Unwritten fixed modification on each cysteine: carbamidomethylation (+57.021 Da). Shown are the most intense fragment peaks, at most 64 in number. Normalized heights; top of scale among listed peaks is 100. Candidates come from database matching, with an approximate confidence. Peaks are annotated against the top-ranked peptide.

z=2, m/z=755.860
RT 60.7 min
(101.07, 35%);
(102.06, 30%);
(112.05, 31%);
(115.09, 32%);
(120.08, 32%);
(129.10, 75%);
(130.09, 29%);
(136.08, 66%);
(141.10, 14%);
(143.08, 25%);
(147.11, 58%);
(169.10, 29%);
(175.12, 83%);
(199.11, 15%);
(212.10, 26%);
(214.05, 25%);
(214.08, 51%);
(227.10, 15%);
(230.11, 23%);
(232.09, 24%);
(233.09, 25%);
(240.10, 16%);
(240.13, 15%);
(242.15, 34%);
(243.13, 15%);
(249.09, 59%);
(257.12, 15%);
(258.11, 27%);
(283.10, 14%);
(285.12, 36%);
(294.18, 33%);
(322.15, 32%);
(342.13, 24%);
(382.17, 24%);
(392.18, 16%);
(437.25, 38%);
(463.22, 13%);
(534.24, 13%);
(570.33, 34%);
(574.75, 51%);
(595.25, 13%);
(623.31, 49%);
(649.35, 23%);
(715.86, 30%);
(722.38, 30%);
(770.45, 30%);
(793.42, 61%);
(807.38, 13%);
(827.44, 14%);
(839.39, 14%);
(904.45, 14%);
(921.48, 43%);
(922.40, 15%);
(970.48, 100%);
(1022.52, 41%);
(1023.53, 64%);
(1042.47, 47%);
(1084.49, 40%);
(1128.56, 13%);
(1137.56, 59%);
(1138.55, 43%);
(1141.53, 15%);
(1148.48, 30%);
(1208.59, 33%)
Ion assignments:
y1 175.12
imm. Y 136.08
y7 793.42
y10 1137.56
b3-18 214.08
y5 623.31
y8 921.48
y9 1022.52
y3 437.25
b4-18 285.12
imm. Q 101.07
AVA internal 242.15
y11 1208.59
y6 722.38
AAD internal 258.11
SAA-18 internal 212.10
b3 232.09
SAA internal 230.11
y8-17 904.45
Best match: SGSAADTQAVADYVR [firm, 99%]
Modified residues: none | Molecular formula: C62H99N19O25 | Explained intensity: 37% | Cleavages seen: 10 of 14 | Protein match: proteasome endopeptidase complex (D9Q98_009743, A0A9D4TEW0) | Position in protein: 582-596 | Taxon: Chlorella vulgaris | Residues whose order the peaks leave open: S1-S3, A11-D12, Y13-V14

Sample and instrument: Taxonomy: Chlorella vulgaris. Conditions of this sample: material: whole cells; treatment: spark discharge; extract: pellet; time: directly processed. Protease: trypsin. Peptides were fragmented with HCD and the spectra were recorded on Q Exactive.